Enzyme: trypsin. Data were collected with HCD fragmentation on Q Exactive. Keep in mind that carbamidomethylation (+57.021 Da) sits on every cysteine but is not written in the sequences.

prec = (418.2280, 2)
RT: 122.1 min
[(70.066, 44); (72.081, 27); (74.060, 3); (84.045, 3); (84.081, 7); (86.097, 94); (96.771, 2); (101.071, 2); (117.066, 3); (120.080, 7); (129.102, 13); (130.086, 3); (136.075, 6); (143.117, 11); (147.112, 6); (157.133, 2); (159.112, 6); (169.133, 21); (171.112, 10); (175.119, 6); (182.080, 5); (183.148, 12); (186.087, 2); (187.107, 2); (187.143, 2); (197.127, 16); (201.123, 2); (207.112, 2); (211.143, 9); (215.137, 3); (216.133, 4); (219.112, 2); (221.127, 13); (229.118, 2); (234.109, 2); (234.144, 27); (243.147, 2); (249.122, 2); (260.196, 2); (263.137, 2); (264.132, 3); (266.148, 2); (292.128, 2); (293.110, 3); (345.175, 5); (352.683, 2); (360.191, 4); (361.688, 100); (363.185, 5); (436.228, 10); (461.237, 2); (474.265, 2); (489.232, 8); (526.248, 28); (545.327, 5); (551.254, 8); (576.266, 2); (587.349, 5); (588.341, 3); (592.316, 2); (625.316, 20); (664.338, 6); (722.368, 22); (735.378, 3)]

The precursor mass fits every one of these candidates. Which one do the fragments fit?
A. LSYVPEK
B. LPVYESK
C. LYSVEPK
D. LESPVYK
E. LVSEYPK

B, peptide LPVYESK. b and y ions that find a matching peak: 4 for A, 8 for B, 3 for C, 3 for D and 3 for E.

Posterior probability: 90%
Peak identities:
  70.066 imm(P)
  72.081 imm(V)
  84.045 imm(E-H2O)
  84.081 imm(K-NH3)
  86.097 imm(L/I)
  129.102 y1-H2O+
  130.086 y1-NH3+
  136.075 imm(Y)
  147.112 y1+
  169.133 int PV-CO
  183.148 a2+
  197.127 int PV
  211.143 b2+
  216.133 y2-H2O+
  234.144 y2+
  263.137 int VY
  293.110 int YE
  345.175 y3-H2O+
  352.683 y6-H2O++
  360.191 int PVY
  361.688 y6++
  363.185 y3+
  489.232 int PVYE
  526.248 y4+
  576.266 int PVYES
  625.316 y5+
  722.368 y6+